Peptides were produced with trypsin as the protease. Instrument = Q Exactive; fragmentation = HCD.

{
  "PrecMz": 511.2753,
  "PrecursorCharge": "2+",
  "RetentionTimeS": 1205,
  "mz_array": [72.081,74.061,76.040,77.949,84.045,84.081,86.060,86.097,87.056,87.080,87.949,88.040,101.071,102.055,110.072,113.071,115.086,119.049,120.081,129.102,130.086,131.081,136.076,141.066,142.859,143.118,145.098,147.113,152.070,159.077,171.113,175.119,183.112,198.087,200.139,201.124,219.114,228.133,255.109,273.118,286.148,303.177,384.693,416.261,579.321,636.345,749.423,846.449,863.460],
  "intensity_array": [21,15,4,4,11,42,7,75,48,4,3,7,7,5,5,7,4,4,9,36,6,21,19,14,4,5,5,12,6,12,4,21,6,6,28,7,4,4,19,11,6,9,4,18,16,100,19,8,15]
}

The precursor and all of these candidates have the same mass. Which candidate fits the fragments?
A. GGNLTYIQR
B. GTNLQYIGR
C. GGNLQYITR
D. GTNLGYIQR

D.

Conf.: very strong, 99%
Ion assignments: Imm-T = 74.06 | Imm-Q-NH3 = 84.05 | Imm-L/I = 86.10 | Imm-N = 87.06 | Imm-Q = 101.07 | a2 = 131.08 | Imm-Y = 136.08 | b2-H2O = 141.07 | internal LG-CO = 143.12 | b2 = 159.08 | internal LG = 171.11 | y1 = 175.12 | internal NL-CO = 200.14 | internal NL = 228.13 | b3-H2O = 255.11 | b3 = 273.12 | y2-NH3 = 286.15 | y2 = 303.18 | y3 = 416.26 | y4 = 579.32 | y5 = 636.35 | y6 = 749.42 | y7-NH3 = 846.45 | y7 = 863.46